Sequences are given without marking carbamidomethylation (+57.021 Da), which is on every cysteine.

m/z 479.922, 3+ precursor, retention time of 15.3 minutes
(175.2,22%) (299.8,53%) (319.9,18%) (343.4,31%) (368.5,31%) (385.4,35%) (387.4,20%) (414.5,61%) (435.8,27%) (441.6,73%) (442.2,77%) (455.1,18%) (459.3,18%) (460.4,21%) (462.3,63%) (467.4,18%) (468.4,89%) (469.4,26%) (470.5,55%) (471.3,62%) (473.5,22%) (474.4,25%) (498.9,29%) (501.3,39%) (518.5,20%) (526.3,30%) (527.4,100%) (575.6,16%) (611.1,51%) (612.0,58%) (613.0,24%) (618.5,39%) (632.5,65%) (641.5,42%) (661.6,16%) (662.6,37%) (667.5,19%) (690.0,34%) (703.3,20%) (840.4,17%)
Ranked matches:
1) RVEPENDRVPAR (very strong, 99%)
Mods: none | Formula: C59H100N22O20 | Explained intensity: 37% | Bond coverage: 8 of 11 | Observed mass: 1436.744 Da | Order taken from the database: V2-E3, N6-D7, P10-A11
Ion assignments:
- 175.2: y1
- 343.4: y3
- 442.2: y4
- 299.8: y5^2
- 414.5: y7^2
- 319.9: y8^3
- 527.4: y9^2
- 641.5: y11^2
- 385.4: b3
- 840.4: b7
- 498.9: b8^2
- 632.5: b11^2
- 518.5: y9-18^2

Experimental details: Sample organism: Magallana gigas. Sample details: material: gill mitochondria; extract: phosphoprotein-enriched mitochondrial proteins. Digestion: trypsin. Spectra were acquired by CID fragmentation. MS2 resolution: low (0.5 m/z tolerance).